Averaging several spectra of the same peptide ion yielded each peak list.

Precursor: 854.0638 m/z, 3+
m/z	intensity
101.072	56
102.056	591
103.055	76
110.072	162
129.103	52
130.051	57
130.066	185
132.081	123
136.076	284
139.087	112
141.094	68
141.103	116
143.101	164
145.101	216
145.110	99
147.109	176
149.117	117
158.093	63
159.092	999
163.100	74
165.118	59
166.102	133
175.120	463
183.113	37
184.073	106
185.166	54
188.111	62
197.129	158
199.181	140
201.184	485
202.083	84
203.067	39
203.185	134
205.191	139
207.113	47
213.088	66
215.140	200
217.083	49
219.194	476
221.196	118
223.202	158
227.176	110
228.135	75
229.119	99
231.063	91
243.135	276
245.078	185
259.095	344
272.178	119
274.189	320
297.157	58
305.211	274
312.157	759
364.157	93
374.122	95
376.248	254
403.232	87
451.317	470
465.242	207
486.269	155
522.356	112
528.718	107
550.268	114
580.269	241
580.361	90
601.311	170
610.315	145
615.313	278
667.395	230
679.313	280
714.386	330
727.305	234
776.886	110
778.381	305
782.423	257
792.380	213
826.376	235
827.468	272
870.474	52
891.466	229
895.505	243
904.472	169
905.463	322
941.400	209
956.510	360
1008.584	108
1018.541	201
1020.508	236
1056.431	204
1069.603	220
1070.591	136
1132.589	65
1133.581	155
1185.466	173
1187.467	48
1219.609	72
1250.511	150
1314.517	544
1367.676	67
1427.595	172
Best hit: (itraq8)-C(cam)DM(ox)VDDEELLELVEM(ox)EVR
Assignment confidence: 0.99
Modified residues: an iTRAQ 8-plex tag on the N-terminus, carbamidomethylation on C1, oxidation on M3 and oxidation on M15; Theoretical neutral mass: 2559.1697 Da; Matched intensity: 39%; Bonds covered: 17 of 17; Order taken from the database: none
Peaks accounted for: 175.120 = y1, 274.189 = y2, 403.232 = y3, 550.268 = y4, 679.313 = y5, 778.381 = y6, 891.466 = y7, 1020.508 = y8, 1133.581 = y9, 465.242 = b1, 580.269 = b2, 727.305 = b3, 826.376 = b4, 941.400 = b5, 1056.431 = b6, 1185.466 = b7, 1314.517 = b8, 1427.595 = b9, 158.093 = y1-NH3, 486.269 = y4-CH4SO, 615.313 = y5-CH4SO, 714.386 = y6-CH4SO, 827.468 = y7-CH4SO, 956.510 = y8-CH4SO, 1069.603 = y9-CH4SO, 1250.511 = b8-CH4SO, 374.122 = DEE internal, 102.056 = Imm-E, 305.211 = cleaved tag, 1070.591 = y9-CH4SO 13C

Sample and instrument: The sample was taken from Escherichia coli. These are HCD spectra.